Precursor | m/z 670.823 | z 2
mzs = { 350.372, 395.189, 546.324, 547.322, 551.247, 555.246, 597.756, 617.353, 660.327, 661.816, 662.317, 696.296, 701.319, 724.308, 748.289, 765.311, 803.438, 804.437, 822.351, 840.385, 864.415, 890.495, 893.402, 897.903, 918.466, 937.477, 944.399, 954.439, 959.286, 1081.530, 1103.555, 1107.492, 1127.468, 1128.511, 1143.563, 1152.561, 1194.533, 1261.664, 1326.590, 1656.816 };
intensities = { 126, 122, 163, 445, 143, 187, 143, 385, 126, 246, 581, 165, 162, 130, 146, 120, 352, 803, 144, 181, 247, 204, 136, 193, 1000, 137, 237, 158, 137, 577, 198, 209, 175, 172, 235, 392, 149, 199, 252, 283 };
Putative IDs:
1. STAYDWASLGAAK | 0.99
Modified residues: none
Calculated mass: 1339.6408 Da
Bond coverage: 7 of 12
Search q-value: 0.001
Protein: S-adenosyl-L-methionine-dependent methyltransferase (PDIGIT_LOCUS75, A0A9W4U170)
Taxon: Periconia digitata
Termini: one end was not made by the enzyme
Residues the ladder does not order: S1-T2, S8-A12
Fragment ions:
| m/z | ion |
|---|---|
| 918.466 | y9 |
| 662.317 | precursor-NH3²⁺ |
| 1081.530 | y10 |
| 1152.561 | y11 |
| 617.353 | y7 |
| 803.438 | y8 |
| 661.816 | precursor-H2O²⁺ |
| 546.324 | y6 |
| 1194.533 | b12 |

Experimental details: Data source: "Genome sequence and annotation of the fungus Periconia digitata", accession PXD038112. The sample material stems from Periconia digitata. Sample conditions: strain: Y3 (CNCM I-4278); material: mycelium. Proteolytic enzyme: trypsin. Acquisition instrument: timsTOF Pro.